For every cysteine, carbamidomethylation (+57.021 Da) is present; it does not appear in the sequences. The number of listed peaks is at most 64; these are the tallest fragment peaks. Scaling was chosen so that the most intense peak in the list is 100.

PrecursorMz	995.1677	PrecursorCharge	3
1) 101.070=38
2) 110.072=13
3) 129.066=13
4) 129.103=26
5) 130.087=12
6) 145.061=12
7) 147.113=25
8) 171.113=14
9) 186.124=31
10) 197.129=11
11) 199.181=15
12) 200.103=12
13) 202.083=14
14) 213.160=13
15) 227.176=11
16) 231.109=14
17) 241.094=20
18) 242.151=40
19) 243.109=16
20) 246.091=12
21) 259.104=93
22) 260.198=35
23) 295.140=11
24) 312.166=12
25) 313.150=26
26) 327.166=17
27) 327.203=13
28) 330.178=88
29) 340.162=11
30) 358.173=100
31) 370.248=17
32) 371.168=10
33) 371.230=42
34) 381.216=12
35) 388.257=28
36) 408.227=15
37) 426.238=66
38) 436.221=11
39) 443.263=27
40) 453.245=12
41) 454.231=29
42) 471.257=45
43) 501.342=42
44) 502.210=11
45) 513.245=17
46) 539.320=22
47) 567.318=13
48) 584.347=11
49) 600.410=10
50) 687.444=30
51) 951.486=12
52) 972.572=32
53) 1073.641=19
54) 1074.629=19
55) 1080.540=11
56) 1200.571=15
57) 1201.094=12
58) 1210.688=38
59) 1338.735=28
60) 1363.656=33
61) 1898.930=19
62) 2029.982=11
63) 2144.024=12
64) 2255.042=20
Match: GSNVLLGAQNMSTDEQGAHTGEVSVLQLK
Reliability: 0.99
Modifications: none | Monoisotopic mass: 2982.4717 Da | Explained intensity: 77% | Neutral mass: 2982.481 Da
Identified fragments:
101.070,imm(Q)
110.072,imm(H)
129.066,internal-GA
129.103,y1-H2O
130.087,y1-NH3
145.061,b2
147.113,y1
171.113,internal-LG
199.181,internal-LL-CO
200.103,internal-AQ
202.083,internal-SN
213.160,internal-VL
227.176,internal-LL
231.109,a3
241.094,b3-H2O
242.151,internal-LQ
243.109,internal-QN
246.091,internal-NM
259.104,b3
260.198,y2
327.203,internal-NVL
330.178,a4
340.162,b4-H2O
358.173,b4
370.248,y3-H2O
371.168,internal-GAQN
371.230,y3-NH3
388.257,y3
443.263,a5
453.245,b5-H2O
454.231,b5-NH3
471.257,b5
501.342,y4
567.318,b6-NH3
584.347,b6
600.410,y5
687.444,y6
972.572,y9
1073.641,y10
1200.571,y23²⁺
1210.688,y11
1338.735,y13
1898.930,y18
2029.982,y19
2144.024,y20
2255.042,y21-NH3

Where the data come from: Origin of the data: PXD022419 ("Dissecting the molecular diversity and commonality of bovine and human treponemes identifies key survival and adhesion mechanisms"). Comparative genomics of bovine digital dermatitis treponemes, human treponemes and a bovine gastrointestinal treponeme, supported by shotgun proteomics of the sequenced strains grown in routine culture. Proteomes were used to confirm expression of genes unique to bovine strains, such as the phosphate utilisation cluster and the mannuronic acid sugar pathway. Sample conditions: material: cell pellet. Digestion protease: trypsin. The spectra were recorded on Q Exactive.